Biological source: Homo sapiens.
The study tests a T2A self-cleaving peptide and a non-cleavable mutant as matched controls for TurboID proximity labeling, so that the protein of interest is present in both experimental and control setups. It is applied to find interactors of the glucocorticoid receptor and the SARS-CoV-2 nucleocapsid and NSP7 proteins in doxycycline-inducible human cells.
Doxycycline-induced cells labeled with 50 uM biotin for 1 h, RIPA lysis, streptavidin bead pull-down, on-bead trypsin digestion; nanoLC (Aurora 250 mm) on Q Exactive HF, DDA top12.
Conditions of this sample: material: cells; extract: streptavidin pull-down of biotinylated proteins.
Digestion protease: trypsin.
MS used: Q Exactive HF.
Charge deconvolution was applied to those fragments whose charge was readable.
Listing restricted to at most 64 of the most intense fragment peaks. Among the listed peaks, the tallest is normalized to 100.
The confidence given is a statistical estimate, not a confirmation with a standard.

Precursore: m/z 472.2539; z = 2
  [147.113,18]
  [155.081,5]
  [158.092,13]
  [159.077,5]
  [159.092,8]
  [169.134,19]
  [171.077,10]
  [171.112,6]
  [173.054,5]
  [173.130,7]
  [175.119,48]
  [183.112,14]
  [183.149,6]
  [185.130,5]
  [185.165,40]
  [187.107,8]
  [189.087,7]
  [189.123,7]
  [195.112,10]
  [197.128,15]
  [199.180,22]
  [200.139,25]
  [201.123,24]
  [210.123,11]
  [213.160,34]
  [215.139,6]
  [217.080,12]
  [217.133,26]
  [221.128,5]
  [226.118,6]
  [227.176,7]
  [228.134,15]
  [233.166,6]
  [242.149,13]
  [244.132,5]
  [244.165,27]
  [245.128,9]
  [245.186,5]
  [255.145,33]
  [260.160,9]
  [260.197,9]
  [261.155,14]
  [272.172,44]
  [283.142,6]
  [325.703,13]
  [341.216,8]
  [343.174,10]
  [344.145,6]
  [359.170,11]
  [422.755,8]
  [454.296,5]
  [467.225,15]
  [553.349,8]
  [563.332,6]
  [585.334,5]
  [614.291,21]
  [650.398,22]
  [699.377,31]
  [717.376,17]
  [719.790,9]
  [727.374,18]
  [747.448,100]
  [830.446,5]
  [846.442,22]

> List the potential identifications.
PFNIAEPR [98%]

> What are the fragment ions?
158.092 y1-17; 175.119 y1; 217.133 a2; 245.128 b2; 255.145 y2-17; 272.172 y2; 359.170 b3; 585.334 y5; 699.377 y6; 846.442 y7